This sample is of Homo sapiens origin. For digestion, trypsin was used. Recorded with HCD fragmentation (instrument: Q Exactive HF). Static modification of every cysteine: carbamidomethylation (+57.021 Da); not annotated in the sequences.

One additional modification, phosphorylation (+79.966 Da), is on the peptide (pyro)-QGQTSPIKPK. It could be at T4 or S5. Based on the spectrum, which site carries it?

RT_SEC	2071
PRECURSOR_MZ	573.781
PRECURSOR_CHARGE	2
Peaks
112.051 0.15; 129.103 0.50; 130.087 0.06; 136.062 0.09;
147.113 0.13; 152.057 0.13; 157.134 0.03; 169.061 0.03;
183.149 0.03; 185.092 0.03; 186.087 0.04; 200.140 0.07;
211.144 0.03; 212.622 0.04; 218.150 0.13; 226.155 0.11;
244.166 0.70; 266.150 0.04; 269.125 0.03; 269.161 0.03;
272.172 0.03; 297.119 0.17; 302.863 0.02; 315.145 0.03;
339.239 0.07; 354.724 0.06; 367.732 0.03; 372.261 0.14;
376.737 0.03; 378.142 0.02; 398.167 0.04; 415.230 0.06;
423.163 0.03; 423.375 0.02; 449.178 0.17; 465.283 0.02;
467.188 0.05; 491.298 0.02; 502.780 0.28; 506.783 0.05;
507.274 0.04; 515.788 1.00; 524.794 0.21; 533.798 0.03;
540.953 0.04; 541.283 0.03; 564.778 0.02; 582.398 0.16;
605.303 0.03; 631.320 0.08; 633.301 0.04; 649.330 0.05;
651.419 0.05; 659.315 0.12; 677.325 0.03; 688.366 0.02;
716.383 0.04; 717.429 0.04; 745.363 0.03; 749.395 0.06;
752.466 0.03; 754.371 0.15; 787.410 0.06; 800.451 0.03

b4 at 398.167 and y6 at 749.395 can be matched with the modification on S5, but not with it on T4. So it is S5: (pyro)-QGQTS(ph)PIKPK.

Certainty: 99%
Peak identities:
* 147.113 = y1
* 244.166 = y2
* 372.261 = y3
* 582.398 = y5
* 749.395 = y6
* 169.061 = b2
* 297.119 = b3
* 398.167 = b4
* 129.103 = y1-H2O
* 130.087 = y1-NH3
* 226.155 = y2-H2O
* 651.419 = y6-H3PO4
* 752.466 = y7-H3PO4
* 376.737 = y7-H3PO4 2+
* 467.188 = b5-H3PO4
* 677.325 = b7-H3PO4
* 269.125 = a3
* 524.794 = prec-H3PO4 2+
* 564.778 = prec-H2O 2+
* 339.239 = int PIK
* 378.142 = int S(ph)PI